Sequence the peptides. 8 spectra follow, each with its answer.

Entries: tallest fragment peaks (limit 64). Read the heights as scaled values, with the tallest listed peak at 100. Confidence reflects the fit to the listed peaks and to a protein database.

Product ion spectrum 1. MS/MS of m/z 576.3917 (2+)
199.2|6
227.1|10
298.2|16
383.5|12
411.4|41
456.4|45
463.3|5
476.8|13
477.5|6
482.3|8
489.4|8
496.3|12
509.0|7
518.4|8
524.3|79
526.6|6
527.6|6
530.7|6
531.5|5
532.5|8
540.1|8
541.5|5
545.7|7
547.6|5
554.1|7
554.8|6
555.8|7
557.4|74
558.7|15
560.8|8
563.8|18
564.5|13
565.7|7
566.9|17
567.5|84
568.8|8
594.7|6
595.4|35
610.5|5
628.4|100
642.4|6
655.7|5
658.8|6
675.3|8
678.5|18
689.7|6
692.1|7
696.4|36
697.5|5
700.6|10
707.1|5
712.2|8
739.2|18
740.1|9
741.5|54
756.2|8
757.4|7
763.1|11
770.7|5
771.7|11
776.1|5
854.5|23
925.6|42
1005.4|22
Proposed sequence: LIALIATPVLK
Certainty: 0.99
Ions assigned:
199.2|6 a2
227.1|10 b2
298.2|16 b3
383.5|12 a4
411.4|41 b4
456.4|45 y4
463.3|5 y9^2
476.8|13 unassigned
477.5|6 unassigned
482.3|8 unassigned
489.4|8 unassigned
496.3|12 a5
509.0|7 unassigned
518.4|8 unassigned
524.3|79 b5
526.6|6 unassigned
527.6|6 unassigned
530.7|6 unassigned
531.5|5 unassigned
532.5|8 unassigned
540.1|8 unassigned
541.5|5 unassigned
545.7|7 unassigned
547.6|5 unassigned
554.1|7 unassigned
554.8|6 unassigned
555.8|7 unassigned
557.4|74 y5
558.7|15 unassigned
560.8|8 unassigned
563.8|18 unassigned
564.5|13 unassigned
565.7|7 unassigned
566.9|17 unassigned
567.5|84 p-H2O^2
568.8|8 unassigned
594.7|6 unassigned
595.4|35 b6
610.5|5 y6-H2O
628.4|100 y6
642.4|6 unassigned
655.7|5 unassigned
658.8|6 unassigned
675.3|8 unassigned
678.5|18 b7-H2O
689.7|6 unassigned
692.1|7 unassigned
696.4|36 b7
697.5|5 b7 M+1
700.6|10 unassigned
707.1|5 unassigned
712.2|8 unassigned
739.2|18 unassigned
740.1|9 unassigned
741.5|54 y7
756.2|8 unassigned
757.4|7 unassigned
763.1|11 unassigned
770.7|5 unassigned
771.7|11 unassigned
776.1|5 unassigned
854.5|23 y8
925.6|42 y9
1005.4|22 unassigned

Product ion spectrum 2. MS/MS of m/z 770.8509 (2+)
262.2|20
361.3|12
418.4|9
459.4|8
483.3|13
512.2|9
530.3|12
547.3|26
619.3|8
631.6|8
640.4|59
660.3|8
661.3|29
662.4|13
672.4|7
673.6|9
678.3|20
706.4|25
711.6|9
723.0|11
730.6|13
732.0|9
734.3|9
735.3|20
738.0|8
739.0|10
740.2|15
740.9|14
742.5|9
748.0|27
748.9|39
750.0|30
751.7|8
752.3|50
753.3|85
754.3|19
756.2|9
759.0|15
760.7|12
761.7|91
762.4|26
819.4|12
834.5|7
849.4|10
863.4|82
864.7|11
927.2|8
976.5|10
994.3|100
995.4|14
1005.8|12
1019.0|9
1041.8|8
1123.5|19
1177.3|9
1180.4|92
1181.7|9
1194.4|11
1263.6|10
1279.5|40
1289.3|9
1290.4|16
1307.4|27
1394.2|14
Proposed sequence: FNVGEMSNDEALSK
Certainty: 0.99
Ions assigned:
262.2|20 b2
361.3|12 b3
418.4|9 y4 or b4
459.4|8 unassigned
483.3|13 unassigned
512.2|9 unassigned
530.3|12 b5-NH3 or y5-NH3
547.3|26 y5 or b5
619.3|8 unassigned
631.6|8 unassigned
640.4|59 y12^2
660.3|8 b6-H2O
661.3|29 b6-NH3
662.4|13 unassigned
672.4|7 unassigned
673.6|9 unassigned
678.3|20 b6
706.4|25 unassigned
711.6|9 unassigned
723.0|11 unassigned
730.6|13 unassigned
732.0|9 unassigned
734.3|9 unassigned
735.3|20 unassigned
738.0|8 unassigned
739.0|10 unassigned
740.2|15 unassigned
740.9|14 unassigned
742.5|9 unassigned
748.0|27 unassigned
748.9|39 unassigned
750.0|30 unassigned
751.7|8 unassigned
752.3|50 unassigned
753.3|85 unassigned
754.3|19 unassigned
756.2|9 unassigned
759.0|15 unassigned
760.7|12 unassigned
761.7|91 p-H2O^2
762.4|26 unassigned
819.4|12 unassigned
834.5|7 unassigned
849.4|10 unassigned
863.4|82 y8
864.7|11 unassigned
927.2|8 unassigned
976.5|10 b9-H2O or y9-H2O
994.3|100 y9 or b9
995.4|14 unassigned
1005.8|12 unassigned
1019.0|9 unassigned
1041.8|8 unassigned
1123.5|19 y10 or b10
1177.3|9 unassigned
1180.4|92 y11
1181.7|9 unassigned
1194.4|11 b11
1263.6|10 unassigned
1279.5|40 y12
1289.3|9 unassigned
1290.4|16 unassigned
1307.4|27 b12
1394.2|14 unassigned

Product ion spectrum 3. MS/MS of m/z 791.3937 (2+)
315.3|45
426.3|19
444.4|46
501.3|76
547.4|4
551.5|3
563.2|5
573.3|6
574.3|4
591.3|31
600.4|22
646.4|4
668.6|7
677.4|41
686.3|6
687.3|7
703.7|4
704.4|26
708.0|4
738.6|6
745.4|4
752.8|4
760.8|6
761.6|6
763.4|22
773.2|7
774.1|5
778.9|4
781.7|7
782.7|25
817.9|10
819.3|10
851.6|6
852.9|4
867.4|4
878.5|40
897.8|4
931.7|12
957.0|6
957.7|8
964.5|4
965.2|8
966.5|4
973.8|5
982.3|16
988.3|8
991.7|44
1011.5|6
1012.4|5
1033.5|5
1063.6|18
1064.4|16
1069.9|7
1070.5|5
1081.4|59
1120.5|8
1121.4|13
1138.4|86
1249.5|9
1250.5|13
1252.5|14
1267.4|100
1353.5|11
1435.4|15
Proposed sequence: DITNFLDYVGEPAK
Certainty: 0.99
Ions assigned:
315.3|45 y3
426.3|19 b4-H2O or y4-H2O
444.4|46 y4 or b4
501.3|76 y5
547.4|4 unassigned
551.5|3 unassigned
563.2|5 a5
573.3|6 b5-H2O
574.3|4 unassigned
591.3|31 b5
600.4|22 y6
646.4|4 unassigned
668.6|7 unassigned
677.4|41 y12^2
686.3|6 b6-H2O
687.3|7 b6-NH3
703.7|4 unassigned
704.4|26 b6
708.0|4 unassigned
738.6|6 unassigned
745.4|4 y7-H2O
752.8|4 unassigned
760.8|6 unassigned
761.6|6 unassigned
763.4|22 y7
773.2|7 unassigned
774.1|5 unassigned
778.9|4 unassigned
781.7|7 unassigned
782.7|25 p-H2O^2
817.9|10 unassigned
819.3|10 b7
851.6|6 unassigned
852.9|4 unassigned
867.4|4 unassigned
878.5|40 y8
897.8|4 unassigned
931.7|12 unassigned
957.0|6 unassigned
957.7|8 unassigned
964.5|4 b8-H2O
965.2|8 unassigned
966.5|4 unassigned
973.8|5 unassigned
982.3|16 b8
988.3|8 unassigned
991.7|44 y9
1011.5|6 unassigned
1012.4|5 unassigned
1033.5|5 unassigned
1063.6|18 b9-H2O
1064.4|16 unassigned
1069.9|7 unassigned
1070.5|5 unassigned
1081.4|59 b9
1120.5|8 b10-H2O or y10-H2O
1121.4|13 b10-NH3 or y10-NH3
1138.4|86 y10 or b10
1249.5|9 b11-H2O
1250.5|13 b11-NH3
1252.5|14 y11
1267.4|100 b11
1353.5|11 y12
1435.4|15 unassigned

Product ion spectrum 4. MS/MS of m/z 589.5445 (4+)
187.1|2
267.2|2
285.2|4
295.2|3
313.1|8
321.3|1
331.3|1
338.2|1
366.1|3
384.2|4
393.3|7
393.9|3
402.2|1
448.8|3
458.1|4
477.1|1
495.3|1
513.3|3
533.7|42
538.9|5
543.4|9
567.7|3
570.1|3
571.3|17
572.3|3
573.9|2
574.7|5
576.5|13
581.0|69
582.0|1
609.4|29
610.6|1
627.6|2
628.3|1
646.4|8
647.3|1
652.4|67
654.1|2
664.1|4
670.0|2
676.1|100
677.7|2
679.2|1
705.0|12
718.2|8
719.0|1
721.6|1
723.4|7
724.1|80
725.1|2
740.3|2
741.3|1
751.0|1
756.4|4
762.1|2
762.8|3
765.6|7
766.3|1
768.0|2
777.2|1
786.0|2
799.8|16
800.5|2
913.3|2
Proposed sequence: ADGSAENLPTLTRDEPEQQKR
Certainty: 0.99
Ions assigned:
187.1|2 b2
267.2|2 unassigned
285.2|4 y2-H2O
295.2|3 unassigned
313.1|8 b4-H2O
321.3|1 unassigned
331.3|1 unassigned
338.2|1 unassigned
366.1|3 unassigned
384.2|4 b5-H2O
393.3|7 y6^2
393.9|3 unassigned
402.2|1 unassigned
448.8|3 unassigned
458.1|4 unassigned
477.1|1 unassigned
495.3|1 unassigned
513.3|3 b6-H2O
533.7|42 y13^3
538.9|5 unassigned
543.4|9 unassigned
567.7|3 unassigned
570.1|3 unassigned
571.3|17 y14^3
572.3|3 unassigned
573.9|2 unassigned
574.7|5 unassigned
576.5|13 unassigned
581.0|69 unassigned
582.0|1 unassigned
609.4|29 y15^3
610.6|1 unassigned
627.6|2 unassigned
628.3|1 unassigned
646.4|8 y16-H2O^3 or y16-NH3^3
647.3|1 unassigned
652.4|67 y16^3
654.1|2 unassigned
664.1|4 b13^2
670.0|2 unassigned
676.1|100 y17^3
677.7|2 unassigned
679.2|1 unassigned
705.0|12 y18^3
718.2|8 unassigned
719.0|1 unassigned
721.6|1 unassigned
723.4|7 unassigned
724.1|80 y19^3
725.1|2 unassigned
740.3|2 b8-H2O
741.3|1 b8-H2O M+1
751.0|1 unassigned
756.4|4 unassigned
762.1|2 unassigned
762.8|3 unassigned
765.6|7 unassigned
766.3|1 unassigned
768.0|2 unassigned
777.2|1 unassigned
786.0|2 b15^2
799.8|16 y13^2
800.5|2 unassigned
913.3|2 unassigned

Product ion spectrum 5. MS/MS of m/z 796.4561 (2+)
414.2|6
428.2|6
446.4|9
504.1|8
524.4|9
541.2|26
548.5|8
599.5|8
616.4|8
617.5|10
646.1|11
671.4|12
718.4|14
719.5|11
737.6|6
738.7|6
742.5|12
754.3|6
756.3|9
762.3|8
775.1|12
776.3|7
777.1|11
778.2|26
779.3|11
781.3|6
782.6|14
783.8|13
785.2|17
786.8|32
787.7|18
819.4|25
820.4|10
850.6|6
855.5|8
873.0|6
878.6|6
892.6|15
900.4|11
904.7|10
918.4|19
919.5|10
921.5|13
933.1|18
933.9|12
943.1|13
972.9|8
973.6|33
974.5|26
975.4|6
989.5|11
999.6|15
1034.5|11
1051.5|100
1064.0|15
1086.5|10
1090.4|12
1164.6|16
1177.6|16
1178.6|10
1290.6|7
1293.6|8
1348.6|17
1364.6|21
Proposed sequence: NIAELPVIALENAPK
Certainty: 0.99
Ions assigned:
414.2|6 unassigned
428.2|6 unassigned
446.4|9 unassigned
504.1|8 unassigned
524.4|9 unassigned
541.2|26 b5
548.5|8 unassigned
599.5|8 unassigned
616.4|8 unassigned
617.5|10 unassigned
646.1|11 unassigned
671.4|12 y6
718.4|14 unassigned
719.5|11 unassigned
737.6|6 unassigned
738.7|6 unassigned
742.5|12 y7
754.3|6 unassigned
756.3|9 unassigned
762.3|8 unassigned
775.1|12 unassigned
776.3|7 unassigned
777.1|11 unassigned
778.2|26 unassigned
779.3|11 unassigned
781.3|6 unassigned
782.6|14 unassigned
783.8|13 unassigned
785.2|17 unassigned
786.8|32 unassigned
787.7|18 unassigned
819.4|25 unassigned
820.4|10 unassigned
850.6|6 b8
855.5|8 y8
873.0|6 unassigned
878.6|6 unassigned
892.6|15 unassigned
900.4|11 unassigned
904.7|10 unassigned
918.4|19 unassigned
919.5|10 unassigned
921.5|13 b9
933.1|18 unassigned
933.9|12 unassigned
943.1|13 unassigned
972.9|8 unassigned
973.6|33 unassigned
974.5|26 unassigned
975.4|6 unassigned
989.5|11 unassigned
999.6|15 unassigned
1034.5|11 b10 or y10-NH3
1051.5|100 y10
1064.0|15 unassigned
1086.5|10 unassigned
1090.4|12 unassigned
1164.6|16 y11
1177.6|16 unassigned
1178.6|10 unassigned
1290.6|7 unassigned
1293.6|8 y12
1348.6|17 b13
1364.6|21 y13

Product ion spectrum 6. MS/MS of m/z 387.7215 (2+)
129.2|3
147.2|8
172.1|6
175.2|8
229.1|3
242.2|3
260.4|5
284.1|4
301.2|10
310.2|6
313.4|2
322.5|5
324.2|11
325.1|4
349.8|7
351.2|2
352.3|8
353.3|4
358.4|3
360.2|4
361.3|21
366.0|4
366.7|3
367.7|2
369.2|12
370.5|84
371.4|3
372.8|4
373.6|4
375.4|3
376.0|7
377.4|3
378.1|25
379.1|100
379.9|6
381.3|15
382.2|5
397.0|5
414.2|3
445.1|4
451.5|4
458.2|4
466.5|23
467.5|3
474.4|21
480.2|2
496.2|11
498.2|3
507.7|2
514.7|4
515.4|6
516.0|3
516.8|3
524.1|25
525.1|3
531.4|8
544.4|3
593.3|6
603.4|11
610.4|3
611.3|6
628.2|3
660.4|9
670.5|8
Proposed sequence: NGEITIK
Certainty: 0.99
Ions assigned:
129.2|3 y1-H2O
147.2|8 y1
172.1|6 b2
175.2|8 unassigned
229.1|3 unassigned
242.2|3 y2-H2O
260.4|5 unassigned
284.1|4 b3-NH3
301.2|10 b3
310.2|6 unassigned
313.4|2 unassigned
322.5|5 unassigned
324.2|11 unassigned
325.1|4 unassigned
349.8|7 unassigned
351.2|2 unassigned
352.3|8 unassigned
353.3|4 unassigned
358.4|3 unassigned
360.2|4 unassigned
361.3|21 y3
366.0|4 unassigned
366.7|3 unassigned
367.7|2 unassigned
369.2|12 unassigned
370.5|84 unassigned
371.4|3 unassigned
372.8|4 unassigned
373.6|4 unassigned
375.4|3 unassigned
376.0|7 unassigned
377.4|3 unassigned
378.1|25 unassigned
379.1|100 p-H2O^2
379.9|6 unassigned
381.3|15 unassigned
382.2|5 unassigned
397.0|5 unassigned
414.2|3 b4
445.1|4 unassigned
451.5|4 unassigned
458.2|4 unassigned
466.5|23 unassigned
467.5|3 unassigned
474.4|21 y4
480.2|2 unassigned
496.2|11 unassigned
498.2|3 b5-NH3
507.7|2 unassigned
514.7|4 unassigned
515.4|6 b5
516.0|3 unassigned
516.8|3 unassigned
524.1|25 unassigned
525.1|3 unassigned
531.4|8 unassigned
544.4|3 unassigned
593.3|6 unassigned
603.4|11 y5
610.4|3 b6-H2O
611.3|6 b6-NH3
628.2|3 unassigned
660.4|9 y6
670.5|8 unassigned

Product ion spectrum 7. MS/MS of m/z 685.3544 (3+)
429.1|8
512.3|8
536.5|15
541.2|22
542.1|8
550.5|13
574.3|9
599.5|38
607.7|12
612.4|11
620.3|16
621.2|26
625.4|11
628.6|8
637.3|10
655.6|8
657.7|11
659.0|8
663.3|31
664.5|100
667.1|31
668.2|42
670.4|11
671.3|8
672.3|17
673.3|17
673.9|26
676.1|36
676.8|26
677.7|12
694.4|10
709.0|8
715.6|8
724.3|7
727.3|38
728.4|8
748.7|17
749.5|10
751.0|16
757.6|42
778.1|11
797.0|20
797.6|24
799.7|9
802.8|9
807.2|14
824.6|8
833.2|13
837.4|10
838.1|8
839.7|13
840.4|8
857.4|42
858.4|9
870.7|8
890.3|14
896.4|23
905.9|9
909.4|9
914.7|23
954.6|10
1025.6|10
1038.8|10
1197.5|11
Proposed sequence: LISQVGEIDNQYSAFIEK
Certainty: 0.99
Ions assigned:
429.1|8 y7^2
512.3|8 unassigned
536.5|15 unassigned
541.2|22 b5
542.1|8 b5 M+1
550.5|13 y9^2
574.3|9 unassigned
599.5|38 b11^2
607.7|12 y10^2
612.4|11 unassigned
620.3|16 unassigned
621.2|26 unassigned
625.4|11 unassigned
628.6|8 unassigned
637.3|10 unassigned
655.6|8 unassigned
657.7|11 unassigned
659.0|8 unassigned
663.3|31 unassigned
664.5|100 y11^2
667.1|31 unassigned
668.2|42 unassigned
670.4|11 unassigned
671.3|8 unassigned
672.3|17 unassigned
673.3|17 unassigned
673.9|26 unassigned
676.1|36 unassigned
676.8|26 unassigned
677.7|12 unassigned
694.4|10 y6
709.0|8 unassigned
715.6|8 unassigned
724.3|7 b13^2
727.3|38 b7
728.4|8 b7 M+1
748.7|17 unassigned
749.5|10 unassigned
751.0|16 b14-H2O^2
757.6|42 y13^2
778.1|11 unassigned
797.0|20 unassigned
797.6|24 unassigned
799.7|9 unassigned
802.8|9 unassigned
807.2|14 y14^2
824.6|8 unassigned
833.2|13 unassigned
837.4|10 unassigned
838.1|8 unassigned
839.7|13 unassigned
840.4|8 b8 or y7-NH3
857.4|42 y7
858.4|9 y7 M+1
870.7|8 y15^2
890.3|14 b16^2
896.4|23 unassigned
905.9|9 unassigned
909.4|9 unassigned
914.7|23 y16^2
954.6|10 b17^2
1025.6|10 unassigned
1038.8|10 unassigned
1197.5|11 b11

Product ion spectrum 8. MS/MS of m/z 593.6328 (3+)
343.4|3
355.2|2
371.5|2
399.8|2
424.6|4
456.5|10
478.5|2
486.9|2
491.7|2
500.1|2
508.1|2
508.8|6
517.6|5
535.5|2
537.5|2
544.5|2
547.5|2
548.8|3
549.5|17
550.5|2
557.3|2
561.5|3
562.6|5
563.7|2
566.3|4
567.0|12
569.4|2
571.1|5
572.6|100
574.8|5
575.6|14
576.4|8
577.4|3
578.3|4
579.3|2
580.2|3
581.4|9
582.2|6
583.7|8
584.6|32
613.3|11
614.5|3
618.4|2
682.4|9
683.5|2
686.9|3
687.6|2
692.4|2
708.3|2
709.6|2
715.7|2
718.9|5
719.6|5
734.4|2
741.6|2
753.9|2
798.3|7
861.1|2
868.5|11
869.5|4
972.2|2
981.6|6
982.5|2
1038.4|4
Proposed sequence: RADLPEGELGKGAYM(+15.99)R
Certainty: 0.90
Ions assigned:
343.4|3 b3
355.2|2 unassigned
371.5|2 unassigned
399.8|2 unassigned
424.6|4 unassigned
456.5|10 y8^2 or b4
478.5|2 unassigned
486.9|2 unassigned
491.7|2 unassigned
500.1|2 unassigned
508.1|2 unassigned
508.8|6 unassigned
517.6|5 unassigned
535.5|2 unassigned
537.5|2 unassigned
544.5|2 unassigned
547.5|2 unassigned
548.8|3 unassigned
549.5|17 y10^2
550.5|2 unassigned
557.3|2 unassigned
561.5|3 unassigned
562.6|5 unassigned
563.7|2 unassigned
566.3|4 unassigned
567.0|12 unassigned
569.4|2 unassigned
571.1|5 unassigned
572.6|100 unassigned
574.8|5 unassigned
575.6|14 unassigned
576.4|8 unassigned
577.4|3 unassigned
578.3|4 unassigned
579.3|2 unassigned
580.2|3 unassigned
581.4|9 unassigned
582.2|6 unassigned
583.7|8 unassigned
584.6|32 unassigned
613.3|11 y5
614.5|3 unassigned
618.4|2 unassigned
682.4|9 b6
683.5|2 b6 M+1
686.9|3 unassigned
687.6|2 unassigned
692.4|2 unassigned
708.3|2 unassigned
709.6|2 unassigned
715.7|2 unassigned
718.9|5 unassigned
719.6|5 unassigned
734.4|2 unassigned
741.6|2 y6
753.9|2 unassigned
798.3|7 y7
861.1|2 unassigned
868.5|11 b8
869.5|4 b8 M+1
972.2|2 unassigned
981.6|6 b9
982.5|2 b9 M+1
1038.4|4 b10

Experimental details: The study's record names Bathymodiolus thermophilus and Bathymodiolus azoricus. Proteins were proteolysed with trypsin. Fragment masses are of low resolution, good to about 0.5 m/z.